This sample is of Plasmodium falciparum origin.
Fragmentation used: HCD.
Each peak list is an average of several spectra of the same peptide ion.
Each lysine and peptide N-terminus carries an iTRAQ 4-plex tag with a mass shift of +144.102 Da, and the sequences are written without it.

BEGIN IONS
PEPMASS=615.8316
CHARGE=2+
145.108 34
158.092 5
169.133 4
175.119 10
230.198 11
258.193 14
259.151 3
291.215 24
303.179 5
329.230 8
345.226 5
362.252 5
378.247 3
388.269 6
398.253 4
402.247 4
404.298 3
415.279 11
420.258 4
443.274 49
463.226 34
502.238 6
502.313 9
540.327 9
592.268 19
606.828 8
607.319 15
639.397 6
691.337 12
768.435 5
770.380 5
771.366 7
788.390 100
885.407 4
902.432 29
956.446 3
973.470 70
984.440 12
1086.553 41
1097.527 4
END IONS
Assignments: intact tag (145.108), y1-NH3 (158.092), y1 (175.119), a1 (230.198), b1 (258.193), b2 (329.230), a3 (415.279), b3 (443.274), y5 (463.226), b4 (540.327), y6 (592.268), precursor-H2O(2+) (606.828), precursor-NH3(2+) (607.319), b5 (639.397), y7 (691.337), b6 (768.435), y8-H2O (770.380), y8-NH3 (771.366), y8 (788.390), y9-NH3 (885.407), y9 (902.432), y10-NH3 (956.446), y10 (973.470)
Potential peptides:
* IANPVEGSSGR (0.99)
Mods: only the fixed ones
Chemical formula: C48[13C]3H87N16[15N]O18
Matched intensity: 76%
Bond coverage: 7 of 10